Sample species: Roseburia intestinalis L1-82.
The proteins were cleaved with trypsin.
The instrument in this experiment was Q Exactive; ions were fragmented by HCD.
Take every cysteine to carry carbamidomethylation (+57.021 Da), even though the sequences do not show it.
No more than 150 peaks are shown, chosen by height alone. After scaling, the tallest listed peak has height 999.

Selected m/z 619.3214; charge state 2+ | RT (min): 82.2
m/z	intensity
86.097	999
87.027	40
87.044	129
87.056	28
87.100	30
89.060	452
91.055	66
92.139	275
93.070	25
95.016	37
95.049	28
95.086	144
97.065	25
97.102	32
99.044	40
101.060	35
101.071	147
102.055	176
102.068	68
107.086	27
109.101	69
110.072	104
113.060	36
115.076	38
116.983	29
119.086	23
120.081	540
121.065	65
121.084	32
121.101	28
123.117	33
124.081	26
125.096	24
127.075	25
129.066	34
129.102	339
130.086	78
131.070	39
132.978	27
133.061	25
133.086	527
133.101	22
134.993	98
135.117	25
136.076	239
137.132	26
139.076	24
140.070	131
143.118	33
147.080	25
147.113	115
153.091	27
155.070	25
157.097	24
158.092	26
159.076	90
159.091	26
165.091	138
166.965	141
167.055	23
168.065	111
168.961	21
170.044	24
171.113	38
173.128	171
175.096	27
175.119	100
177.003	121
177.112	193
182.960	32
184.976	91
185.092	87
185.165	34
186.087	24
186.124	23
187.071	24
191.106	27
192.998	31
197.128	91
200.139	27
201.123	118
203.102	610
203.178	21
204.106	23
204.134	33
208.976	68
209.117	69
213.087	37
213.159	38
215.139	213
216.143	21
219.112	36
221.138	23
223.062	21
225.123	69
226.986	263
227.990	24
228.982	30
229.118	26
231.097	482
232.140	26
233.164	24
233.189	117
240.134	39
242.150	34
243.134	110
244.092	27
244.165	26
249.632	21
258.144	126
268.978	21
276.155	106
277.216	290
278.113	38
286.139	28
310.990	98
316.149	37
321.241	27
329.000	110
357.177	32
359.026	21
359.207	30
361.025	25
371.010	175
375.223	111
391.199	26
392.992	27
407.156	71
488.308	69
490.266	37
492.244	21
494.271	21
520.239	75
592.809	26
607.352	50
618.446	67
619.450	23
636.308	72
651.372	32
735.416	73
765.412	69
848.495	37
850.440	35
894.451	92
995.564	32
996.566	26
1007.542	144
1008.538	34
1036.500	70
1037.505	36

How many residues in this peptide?
A total of 10 residues.

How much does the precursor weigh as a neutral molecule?
By the relation M = (m/z − 1.00728) × 2, M is 1236.628 Da.

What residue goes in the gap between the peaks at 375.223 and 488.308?
Observed 113.085, residue mass 113.084, matched to leucine or isoleucine (L/I).

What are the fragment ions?
- y1+ +K, 147.113
- y2+ +E, 276.155
- y3+ +V, 375.223
- y4+ +L, 488.308
- y5+ +Y, 651.372
- y6+ +N, 765.412
- y7+ +E, 894.451
- y8+ +L, 1007.542
- b2+ +TE, 231.097
- y1-H2O+, 129.102
- y1-NH3+, 130.086
- y2-H2O+, 258.144
- b2-H2O+, 213.087
- a2+, 203.102
- int. LEN, 357.177
- int. NYL, 391.199
- int. ENY, 407.156
- int. NYLV, 490.266
- int. LENY, 520.239
- immonium L/I, 86.097
- immonium N, 87.056
- immonium E, 102.055
- immonium Y, 136.076
- a2+ iso1, 204.106
- y8+ iso1, 1008.538

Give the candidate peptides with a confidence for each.
TELENYLVEK
How sure: 99%